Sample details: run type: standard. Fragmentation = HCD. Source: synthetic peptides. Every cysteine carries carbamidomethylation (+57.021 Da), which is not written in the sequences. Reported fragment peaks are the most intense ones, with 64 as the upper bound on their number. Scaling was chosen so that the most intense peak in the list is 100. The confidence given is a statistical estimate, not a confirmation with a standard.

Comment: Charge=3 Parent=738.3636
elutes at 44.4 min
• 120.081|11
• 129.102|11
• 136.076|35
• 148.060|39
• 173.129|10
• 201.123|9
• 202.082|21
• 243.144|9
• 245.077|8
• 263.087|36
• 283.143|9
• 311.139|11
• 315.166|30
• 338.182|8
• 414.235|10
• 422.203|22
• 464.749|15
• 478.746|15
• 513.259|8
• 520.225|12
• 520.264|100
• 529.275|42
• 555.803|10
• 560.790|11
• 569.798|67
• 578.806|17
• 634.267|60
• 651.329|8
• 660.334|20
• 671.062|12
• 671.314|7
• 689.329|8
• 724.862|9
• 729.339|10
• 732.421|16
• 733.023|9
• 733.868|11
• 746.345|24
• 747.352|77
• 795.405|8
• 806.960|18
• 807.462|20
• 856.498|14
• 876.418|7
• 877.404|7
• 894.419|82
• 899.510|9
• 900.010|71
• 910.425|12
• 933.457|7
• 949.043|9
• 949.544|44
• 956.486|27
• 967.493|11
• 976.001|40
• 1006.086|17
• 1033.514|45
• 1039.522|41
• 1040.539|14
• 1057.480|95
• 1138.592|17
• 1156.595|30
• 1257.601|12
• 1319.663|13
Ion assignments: 148.060 = y1 +E, 263.087 = y2 +D, 520.225 = y4 +KE, 634.267 = y5 +N, 747.352 = y6 +L, 894.419 = y7 +F, 1057.480 = y8 +Y, 1257.601 = y10 +TV, 201.123 = b2 +TV, 338.182 = b3 +H, 689.329 = b6 +TSY, 746.345 = b7 +G, 422.203 = b8^2+ +P, 956.486 = b9 +I, 478.746 = b9^2+, 529.275 = b10^2+ +T, 1156.595 = b11 +V, 578.806 = b11^2+, 1319.663 = b12 +Y, 660.334 = b12^2+, 733.868 = b13^2+ +F, 976.001 = b17^2+, 1033.514 = b18^2+ +D, 245.077 = y2-H2O, 729.339 = y6-H2O, 671.314 = b6-H2O, 1039.522 = b10-H2O, 520.264 = b10-H2O^2+, 1138.592 = b11-H2O, 569.798 = b11-H2O^2+, 651.329 = b12-H2O^2+, 724.862 = b13-H2O^2+, 967.493 = b17-NH3^2+, 173.129 = a2, 243.144 = internal NK, 283.143 = internal YF-CO, 311.139 = internal YF, 120.081 = imm. F, 136.076 = imm. Y
Peptide candidates:
1) TVHTSYGPITVYFLNKEDE | very high, 99%
Modifications: none | Formula: C101H149N23O33 | Intensity explained: 73% | Bond coverage: 14 of 18 | Observed mass: 2212.069 Da | Order taken from the database: T1-V2, T4-Y6, K16-E17